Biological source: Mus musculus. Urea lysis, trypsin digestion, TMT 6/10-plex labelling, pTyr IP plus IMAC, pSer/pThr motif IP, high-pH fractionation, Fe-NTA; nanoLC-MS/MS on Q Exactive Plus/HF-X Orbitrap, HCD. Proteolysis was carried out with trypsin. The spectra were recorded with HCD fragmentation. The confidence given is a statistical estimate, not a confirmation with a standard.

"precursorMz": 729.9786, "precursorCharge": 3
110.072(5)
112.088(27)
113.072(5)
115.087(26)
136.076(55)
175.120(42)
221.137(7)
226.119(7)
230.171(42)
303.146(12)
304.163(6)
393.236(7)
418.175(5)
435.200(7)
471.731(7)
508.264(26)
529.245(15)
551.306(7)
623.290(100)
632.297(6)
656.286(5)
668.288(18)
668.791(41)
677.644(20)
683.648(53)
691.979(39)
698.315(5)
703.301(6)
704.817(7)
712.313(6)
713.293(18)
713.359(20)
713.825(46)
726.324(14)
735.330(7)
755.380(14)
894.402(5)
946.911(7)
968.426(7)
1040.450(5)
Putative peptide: (tmt)-YDDYRDYDS(ph)PERER
Reliability: near certain, 98%
Share of listed intensity explained: 50%
Bonds covered: 8 of 13
Species: Mus musculus
Peak labels: 112.088: imm. R-17, 136.076: imm. Y, 175.120: y1, 230.171: whole tag, 304.163: y2, 393.236: b1, 418.175: y6-18^2, 435.200: internal DYR, 471.731: b5^2, 508.264: b2, 529.245: b6^2, 623.290: b3, 668.288: b8^2, 755.380: y6-98, 1040.450: b6-17